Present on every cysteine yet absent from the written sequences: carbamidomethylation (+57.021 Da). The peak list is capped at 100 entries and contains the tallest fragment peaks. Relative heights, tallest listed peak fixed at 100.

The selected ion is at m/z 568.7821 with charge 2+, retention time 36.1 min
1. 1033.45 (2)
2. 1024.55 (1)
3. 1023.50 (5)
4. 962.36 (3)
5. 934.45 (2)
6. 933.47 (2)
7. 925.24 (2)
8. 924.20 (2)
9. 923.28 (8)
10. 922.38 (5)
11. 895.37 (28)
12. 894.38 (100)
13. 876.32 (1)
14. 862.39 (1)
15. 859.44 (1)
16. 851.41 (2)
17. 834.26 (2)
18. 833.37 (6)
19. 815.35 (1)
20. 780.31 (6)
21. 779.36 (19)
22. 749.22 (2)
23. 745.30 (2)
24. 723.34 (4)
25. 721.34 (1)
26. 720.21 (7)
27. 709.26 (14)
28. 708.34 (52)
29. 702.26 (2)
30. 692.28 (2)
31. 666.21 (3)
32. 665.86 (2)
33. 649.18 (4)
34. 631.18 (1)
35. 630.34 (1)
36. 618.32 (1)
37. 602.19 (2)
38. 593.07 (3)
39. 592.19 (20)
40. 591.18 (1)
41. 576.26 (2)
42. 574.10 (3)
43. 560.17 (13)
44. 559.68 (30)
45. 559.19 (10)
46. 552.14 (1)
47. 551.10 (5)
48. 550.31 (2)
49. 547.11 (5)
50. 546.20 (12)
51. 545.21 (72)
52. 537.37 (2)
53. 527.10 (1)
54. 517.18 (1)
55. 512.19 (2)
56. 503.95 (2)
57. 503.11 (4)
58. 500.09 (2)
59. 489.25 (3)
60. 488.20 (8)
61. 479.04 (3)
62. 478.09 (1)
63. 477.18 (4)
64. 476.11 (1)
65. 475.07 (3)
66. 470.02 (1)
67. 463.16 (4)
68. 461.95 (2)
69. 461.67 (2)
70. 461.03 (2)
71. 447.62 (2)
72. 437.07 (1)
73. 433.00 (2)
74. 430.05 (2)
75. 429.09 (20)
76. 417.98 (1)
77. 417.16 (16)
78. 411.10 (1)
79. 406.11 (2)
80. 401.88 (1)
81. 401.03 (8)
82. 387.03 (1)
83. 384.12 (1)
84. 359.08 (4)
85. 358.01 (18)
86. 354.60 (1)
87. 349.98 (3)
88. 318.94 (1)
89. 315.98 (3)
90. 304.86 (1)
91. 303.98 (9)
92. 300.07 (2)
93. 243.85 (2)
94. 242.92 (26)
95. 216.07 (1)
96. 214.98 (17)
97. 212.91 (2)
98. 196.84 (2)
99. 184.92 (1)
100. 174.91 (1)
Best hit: LEDAYGAIER
Match confidence: confident, 99%
Alternative assignments: -
Mods: none
Error: -1.1 ppm
Matched intensity: 77%
Cleavages seen: 9 of 9
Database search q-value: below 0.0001
Neutral mass: 1135.550 Da
Residues whose order the peaks leave open: none
Labelled peaks: 214.98 a2 | 242.92 b2 | 303.98 y2 | 358.01 b3 | 359.08 b3 13C | 401.03 a4 | 417.16 y3 | 417.98 y3 13C | 429.09 b4 | 430.05 b4 13C | 447.62 y8^2 | 488.20 y4 | 489.25 y4 13C | 512.19 y9^2 | 545.21 y5 | 546.20 y5 13C | 559.68 parent-18^2 | 574.10 b5-18 | 592.19 b5 | 593.07 b5 13C | 649.18 b6 | 708.34 y6 | 709.26 y6 13C | 720.21 b7 | 721.34 b7 13C | 779.36 y7 | 780.31 y7 13C | 833.37 b8 | 834.26 b8 13C | 894.38 y8 | 895.37 y8 13C | 962.36 b9 | 1023.50 y9 | 1024.55 y9 13C

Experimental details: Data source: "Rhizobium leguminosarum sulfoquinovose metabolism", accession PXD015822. The analysed material came from Rhizobium cf. leguminosarum. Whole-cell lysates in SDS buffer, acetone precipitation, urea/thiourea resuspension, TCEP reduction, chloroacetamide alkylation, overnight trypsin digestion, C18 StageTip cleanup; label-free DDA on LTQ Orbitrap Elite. The sample: material: whole cell lysate; treatment: sulfoquinovose. enzyme=trypsin. Spectra were acquired by CID fragmentation; the instrument was LTQ Orbitrap Elite. Fragment masses are of low resolution, good to about 0.5 m/z.